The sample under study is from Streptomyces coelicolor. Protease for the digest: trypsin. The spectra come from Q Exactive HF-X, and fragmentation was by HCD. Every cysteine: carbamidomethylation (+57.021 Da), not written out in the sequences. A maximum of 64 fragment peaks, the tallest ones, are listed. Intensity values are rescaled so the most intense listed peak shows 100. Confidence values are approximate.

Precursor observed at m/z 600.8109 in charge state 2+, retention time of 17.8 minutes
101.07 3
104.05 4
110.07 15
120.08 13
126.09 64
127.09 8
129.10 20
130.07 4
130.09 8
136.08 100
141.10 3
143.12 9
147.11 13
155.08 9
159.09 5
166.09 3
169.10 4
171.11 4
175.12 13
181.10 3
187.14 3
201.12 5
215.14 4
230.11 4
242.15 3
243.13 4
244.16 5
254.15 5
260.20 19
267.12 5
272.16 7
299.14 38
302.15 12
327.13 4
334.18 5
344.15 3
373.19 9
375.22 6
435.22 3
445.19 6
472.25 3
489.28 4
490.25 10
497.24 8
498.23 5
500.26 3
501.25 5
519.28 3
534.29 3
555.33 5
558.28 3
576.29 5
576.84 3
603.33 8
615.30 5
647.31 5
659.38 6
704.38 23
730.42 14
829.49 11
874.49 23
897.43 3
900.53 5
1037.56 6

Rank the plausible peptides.
YYK[+42.0106]TIDDLK
Posterior probability: 99%

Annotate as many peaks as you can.
126.09 (immonium K(ac)-NH3), 129.10 (y1-H2O+), 130.09 (y1-NH3+), 136.08 (immonium Y), 143.12 (immonium K(ac)), 147.11 (y1+), 187.14 (internal-TI-CO), 215.14 (internal-TI), 244.16 (internal-K[+42.0106]T-CO), 254.15 (internal-K[+42.0106]T-H2O), 260.20 (y2+), 272.16 (internal-K[+42.0106]T), 299.14 (a2+), 327.13 (b2+), 334.18 (internal-YK[+42.0106]), 375.22 (y3+), 435.22 (internal-YK[+42.0106]T), 445.19 (internal-TIDD), 490.25 (y4+), 497.24 (b3+), 519.28 (y8++), 603.33 (y5+), 704.38 (y6+), 874.49 (y7+), 1037.56 (y8+)

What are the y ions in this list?
y1, y2, y3, y4, y5, y6, y7 and y8.

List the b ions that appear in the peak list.
b2 and b3.

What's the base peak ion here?
The ion immonium Y accounts for m/z 136.08: the immonium ion of tyrosine.

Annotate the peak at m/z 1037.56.
That's y8+ at m/z 1037.56, in other words the last 8 residues (YKTIDDLK), charge 1+.